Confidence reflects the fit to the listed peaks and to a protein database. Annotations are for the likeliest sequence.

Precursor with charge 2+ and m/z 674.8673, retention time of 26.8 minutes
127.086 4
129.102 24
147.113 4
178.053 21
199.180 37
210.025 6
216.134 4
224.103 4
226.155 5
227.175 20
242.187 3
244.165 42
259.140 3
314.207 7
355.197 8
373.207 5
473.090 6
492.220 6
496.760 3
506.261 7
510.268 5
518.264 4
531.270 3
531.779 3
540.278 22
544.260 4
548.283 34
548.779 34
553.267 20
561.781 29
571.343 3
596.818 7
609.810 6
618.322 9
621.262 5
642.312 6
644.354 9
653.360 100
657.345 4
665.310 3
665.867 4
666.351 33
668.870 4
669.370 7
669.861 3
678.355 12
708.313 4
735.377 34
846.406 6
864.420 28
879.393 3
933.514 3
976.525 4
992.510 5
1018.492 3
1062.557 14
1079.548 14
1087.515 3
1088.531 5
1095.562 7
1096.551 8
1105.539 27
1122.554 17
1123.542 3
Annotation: 147.113 is y1, 244.165 is y2, 373.207 is y3, 510.268 is y4, 678.355 is y6, 735.377 is y7, 864.420 is y8, 518.264 is y9^2, 1122.554 is y10, 561.781 is y10^2, 618.322 is y11^2, 227.175 is b2, 314.207 is b3, 976.525 is b9, 129.102 is y1-H2O, 226.155 is y2-H2O, 355.197 is y3-H2O, 846.406 is y8-H2O, 1018.492 is y9-NH3, 553.267 is y10-NH3^2, 609.810 is y11-NH3^2, 653.360 is b6-H2O, 1088.531 is b10-NH3, 199.180 is a2, 666.351 is prec-NH3^2, 259.140 is int SK[Carbamyl]
Possible peptides: {"LLSK[Carbamyl]EGPAHEPK": "strong, 90%"}
Formula: C59H97N17O19
Calculated monoisotopic mass: 1347.7147 Da
Precursor error: +4.0 ppm
Backbone bonds with an ion: 10 of 11
Protein: Double-stranded RNA-specific adenosine deaminase (ADAR, P55265)
Residues: 634-645

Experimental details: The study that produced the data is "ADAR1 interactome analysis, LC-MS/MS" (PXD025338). Species of origin: Homo sapiens. The study examines how the E3 ubiquitin ligase SMURF2 regulates the RNA editing enzyme ADAR1p110 and its protein-protein interactions. Tagged ADAR1p110 or MYC-tagged proteins were immunoprecipitated from transduced HEK-293T cells and the co-purified proteins were identified by LC-MS/MS. Sample details: strain: HEK-293T; material: cells. Digested with trypsin. Setup: Q Exactive, HCD.